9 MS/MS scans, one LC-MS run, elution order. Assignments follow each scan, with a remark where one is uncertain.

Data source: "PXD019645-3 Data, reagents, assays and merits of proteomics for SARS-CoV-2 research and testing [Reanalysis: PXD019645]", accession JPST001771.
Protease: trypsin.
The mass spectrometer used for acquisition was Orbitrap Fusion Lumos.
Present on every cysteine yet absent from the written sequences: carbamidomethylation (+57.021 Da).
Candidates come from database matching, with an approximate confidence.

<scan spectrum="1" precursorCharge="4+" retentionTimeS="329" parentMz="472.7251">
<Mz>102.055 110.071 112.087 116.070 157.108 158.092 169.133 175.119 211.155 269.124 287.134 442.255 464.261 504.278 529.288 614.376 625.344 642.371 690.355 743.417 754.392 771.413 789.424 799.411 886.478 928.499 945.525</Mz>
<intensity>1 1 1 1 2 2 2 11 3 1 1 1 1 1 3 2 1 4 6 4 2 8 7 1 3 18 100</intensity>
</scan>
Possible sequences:
* MGAGLGHGM[Oxidation]DRVGSEIER (0.30)
* M[Oxidation]GAGLGHGMDRVGSEIER (0.25)
Labelled peaks, taking the likeliest candidate: 945.525 -> y8, 928.499 -> y8-NH3, 175.119 -> y1, 771.413 -> y7-H2O, 789.424 -> y7, 690.355 -> y6, 158.092 -> y1-NH3, 157.108 -> y1-H2O, 110.071 -> Imm-H, 112.087 -> Imm-R-NH3, 464.261 -> y8-H2O^2, 102.055 -> Imm-E, 287.134 -> y2-NH3

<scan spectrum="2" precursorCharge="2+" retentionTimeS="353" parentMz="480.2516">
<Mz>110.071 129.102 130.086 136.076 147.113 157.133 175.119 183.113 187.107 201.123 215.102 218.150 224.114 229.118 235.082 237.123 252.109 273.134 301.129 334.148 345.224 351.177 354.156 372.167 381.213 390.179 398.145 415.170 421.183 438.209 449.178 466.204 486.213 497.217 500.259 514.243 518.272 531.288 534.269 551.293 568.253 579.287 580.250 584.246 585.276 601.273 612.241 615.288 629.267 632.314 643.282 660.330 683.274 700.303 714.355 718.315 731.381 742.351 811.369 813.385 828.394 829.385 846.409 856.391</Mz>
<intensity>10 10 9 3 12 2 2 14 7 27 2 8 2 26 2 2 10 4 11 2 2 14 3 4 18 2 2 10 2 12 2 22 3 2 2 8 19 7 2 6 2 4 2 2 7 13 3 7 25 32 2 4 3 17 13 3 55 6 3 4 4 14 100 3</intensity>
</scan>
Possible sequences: no reliable match

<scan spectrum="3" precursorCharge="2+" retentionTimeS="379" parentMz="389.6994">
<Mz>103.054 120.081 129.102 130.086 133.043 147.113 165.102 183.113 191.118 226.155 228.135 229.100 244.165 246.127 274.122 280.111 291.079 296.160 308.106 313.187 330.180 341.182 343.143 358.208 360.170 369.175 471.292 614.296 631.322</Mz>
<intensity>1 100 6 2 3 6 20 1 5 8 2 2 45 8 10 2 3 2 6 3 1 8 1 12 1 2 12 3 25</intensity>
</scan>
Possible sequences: unassigned

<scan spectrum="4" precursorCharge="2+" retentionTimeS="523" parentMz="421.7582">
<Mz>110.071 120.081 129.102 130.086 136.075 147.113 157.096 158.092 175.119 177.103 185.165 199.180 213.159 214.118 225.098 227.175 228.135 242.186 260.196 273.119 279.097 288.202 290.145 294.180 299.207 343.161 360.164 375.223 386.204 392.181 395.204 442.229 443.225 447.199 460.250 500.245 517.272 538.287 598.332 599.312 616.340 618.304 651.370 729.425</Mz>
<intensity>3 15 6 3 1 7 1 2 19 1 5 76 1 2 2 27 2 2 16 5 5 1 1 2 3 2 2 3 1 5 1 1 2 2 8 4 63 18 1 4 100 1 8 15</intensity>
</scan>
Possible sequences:
* ILVVQDR (0.85)
Mods: none
Elemental formula: C37H67N11O11
Error: -0.4 ppm
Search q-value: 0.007
Labelled peaks: 616.340 -> y5, 199.180 -> a2, 517.272 -> y4, 227.175 -> b2, 175.119 -> y1, 729.425 -> y6, 651.370 -> b6-NH3, 273.119 -> y2-NH3, 185.165 -> LV-CO internal, 500.245 -> y4-NH3, 599.312 -> y5-NH3, 343.161 -> VQD internal, 158.092 -> y1-NH3, 228.135 -> VQ internal, 290.145 -> y2, 442.229 -> VVQD internal, 598.332 -> y5-H2O, 213.159 -> LV internal

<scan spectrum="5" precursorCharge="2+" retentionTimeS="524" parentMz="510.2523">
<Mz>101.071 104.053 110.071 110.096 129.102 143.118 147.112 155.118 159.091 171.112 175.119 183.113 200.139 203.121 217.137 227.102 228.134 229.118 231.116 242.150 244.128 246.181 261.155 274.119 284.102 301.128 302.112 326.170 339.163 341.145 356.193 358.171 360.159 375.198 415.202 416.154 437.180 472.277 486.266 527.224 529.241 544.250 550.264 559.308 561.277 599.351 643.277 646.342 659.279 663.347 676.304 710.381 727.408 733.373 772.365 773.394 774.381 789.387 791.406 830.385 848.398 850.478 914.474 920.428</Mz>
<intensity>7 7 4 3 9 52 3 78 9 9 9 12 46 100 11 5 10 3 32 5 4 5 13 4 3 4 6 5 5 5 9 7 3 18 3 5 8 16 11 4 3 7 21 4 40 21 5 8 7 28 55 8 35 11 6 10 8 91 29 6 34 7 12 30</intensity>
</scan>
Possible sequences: unassigned

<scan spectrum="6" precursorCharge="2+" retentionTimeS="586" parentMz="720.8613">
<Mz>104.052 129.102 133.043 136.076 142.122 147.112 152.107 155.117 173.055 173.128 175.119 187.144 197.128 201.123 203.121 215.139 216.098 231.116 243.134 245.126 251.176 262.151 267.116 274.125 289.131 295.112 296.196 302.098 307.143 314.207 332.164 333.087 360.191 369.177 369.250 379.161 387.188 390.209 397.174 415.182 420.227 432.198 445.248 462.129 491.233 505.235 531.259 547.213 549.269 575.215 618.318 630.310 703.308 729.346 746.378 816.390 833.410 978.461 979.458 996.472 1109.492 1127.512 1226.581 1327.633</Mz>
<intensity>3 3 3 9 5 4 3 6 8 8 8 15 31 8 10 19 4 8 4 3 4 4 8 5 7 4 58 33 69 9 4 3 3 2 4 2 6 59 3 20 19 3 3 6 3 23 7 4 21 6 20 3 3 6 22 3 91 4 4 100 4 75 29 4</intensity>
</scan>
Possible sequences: no confident match

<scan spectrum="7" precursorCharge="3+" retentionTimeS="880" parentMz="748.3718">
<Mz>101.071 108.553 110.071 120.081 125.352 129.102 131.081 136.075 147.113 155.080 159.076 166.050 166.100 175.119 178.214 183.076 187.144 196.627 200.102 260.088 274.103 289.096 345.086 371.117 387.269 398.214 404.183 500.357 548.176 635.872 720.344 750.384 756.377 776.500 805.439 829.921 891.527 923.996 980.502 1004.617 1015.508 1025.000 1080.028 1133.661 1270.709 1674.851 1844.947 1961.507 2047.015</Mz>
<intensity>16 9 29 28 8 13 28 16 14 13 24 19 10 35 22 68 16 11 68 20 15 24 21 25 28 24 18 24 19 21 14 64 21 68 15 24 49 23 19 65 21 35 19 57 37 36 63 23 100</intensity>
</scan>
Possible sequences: not identified

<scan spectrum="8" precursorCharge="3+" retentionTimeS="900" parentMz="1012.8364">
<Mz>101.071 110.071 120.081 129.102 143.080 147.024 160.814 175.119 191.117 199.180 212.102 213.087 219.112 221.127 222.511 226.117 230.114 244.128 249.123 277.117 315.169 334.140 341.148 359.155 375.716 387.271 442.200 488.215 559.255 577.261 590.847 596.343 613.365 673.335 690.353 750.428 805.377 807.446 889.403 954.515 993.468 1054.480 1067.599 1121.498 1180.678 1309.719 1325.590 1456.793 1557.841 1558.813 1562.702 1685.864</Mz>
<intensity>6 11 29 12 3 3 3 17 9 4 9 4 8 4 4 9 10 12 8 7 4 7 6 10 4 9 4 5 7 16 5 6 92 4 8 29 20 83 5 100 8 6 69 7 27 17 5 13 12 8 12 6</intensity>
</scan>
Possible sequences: no confident match

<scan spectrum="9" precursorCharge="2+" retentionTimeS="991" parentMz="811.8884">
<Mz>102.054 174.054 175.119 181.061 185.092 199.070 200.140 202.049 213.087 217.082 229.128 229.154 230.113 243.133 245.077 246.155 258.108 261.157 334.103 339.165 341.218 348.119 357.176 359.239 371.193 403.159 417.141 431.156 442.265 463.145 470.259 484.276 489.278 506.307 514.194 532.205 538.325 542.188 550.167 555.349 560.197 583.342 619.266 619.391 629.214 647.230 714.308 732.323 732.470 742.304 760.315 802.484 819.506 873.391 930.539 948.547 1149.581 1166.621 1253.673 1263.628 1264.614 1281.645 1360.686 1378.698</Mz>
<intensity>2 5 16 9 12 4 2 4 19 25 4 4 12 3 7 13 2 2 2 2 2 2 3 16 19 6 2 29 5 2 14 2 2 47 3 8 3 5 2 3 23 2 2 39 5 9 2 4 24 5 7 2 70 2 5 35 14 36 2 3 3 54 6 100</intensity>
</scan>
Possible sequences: no confident match